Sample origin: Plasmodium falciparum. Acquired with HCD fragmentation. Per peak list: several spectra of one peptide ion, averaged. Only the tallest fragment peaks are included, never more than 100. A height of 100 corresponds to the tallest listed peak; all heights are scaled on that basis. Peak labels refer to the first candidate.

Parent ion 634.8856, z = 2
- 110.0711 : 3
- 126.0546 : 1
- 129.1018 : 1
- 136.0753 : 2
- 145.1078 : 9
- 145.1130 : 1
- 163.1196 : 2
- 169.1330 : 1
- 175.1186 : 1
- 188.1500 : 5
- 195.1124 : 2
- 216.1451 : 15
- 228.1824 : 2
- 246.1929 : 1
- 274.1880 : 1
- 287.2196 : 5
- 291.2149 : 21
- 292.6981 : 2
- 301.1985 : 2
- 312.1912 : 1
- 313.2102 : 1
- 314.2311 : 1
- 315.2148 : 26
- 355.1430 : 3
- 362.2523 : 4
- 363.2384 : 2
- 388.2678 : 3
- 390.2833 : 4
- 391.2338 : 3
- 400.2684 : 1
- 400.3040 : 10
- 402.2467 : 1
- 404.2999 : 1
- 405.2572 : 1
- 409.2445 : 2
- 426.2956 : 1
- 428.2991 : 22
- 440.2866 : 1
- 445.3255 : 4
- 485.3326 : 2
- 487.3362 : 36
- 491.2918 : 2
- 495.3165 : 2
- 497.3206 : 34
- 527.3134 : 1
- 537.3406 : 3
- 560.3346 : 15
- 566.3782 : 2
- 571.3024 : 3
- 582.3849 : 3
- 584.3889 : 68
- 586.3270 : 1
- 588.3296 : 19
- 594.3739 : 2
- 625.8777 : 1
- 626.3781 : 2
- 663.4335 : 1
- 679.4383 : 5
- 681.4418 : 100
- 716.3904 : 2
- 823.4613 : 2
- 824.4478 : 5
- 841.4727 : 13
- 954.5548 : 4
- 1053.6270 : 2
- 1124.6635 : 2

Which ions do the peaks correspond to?
* 145.11 = tag ion
* 188.15 = a1
* 195.11 = internal-PP
* 216.15 = b1
* 274.19 = y1-NH3
* 287.22 = a2
* 291.21 = y1
* 292.70 = y4²⁺
* 315.21 = b2
* 355.14 = internal-C[+57.0215]PP
* 390.28 = y2
* 391.23 = internal-PPPV
* 400.30 = a3
* 428.30 = b3
* 487.34 = y3
* 527.31 = y8²⁺
* 560.33 = a4
* 566.38 = y4-H2O
* 584.39 = y4
* 588.33 = b4
* 625.88 = p-H2O²⁺
* 626.38 = p-NH3²⁺
* 681.44 = y5
* 824.45 = y6-NH3
* 841.47 = y6
* 954.55 = y7
* 1053.63 = y8

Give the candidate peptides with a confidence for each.
[+144.1021]-AVLC[+57.0215]PPPVK[+144.1021]
Match probability: 99%

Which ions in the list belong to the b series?
b1, b2, b3 and b4.

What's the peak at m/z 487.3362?
The signal at m/z 487.3362 corresponds to y3, namely the last 3 residues (PVK), charge 1+.

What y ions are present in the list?
y1, y2, y3, y4, y5, y6, y7 and y8.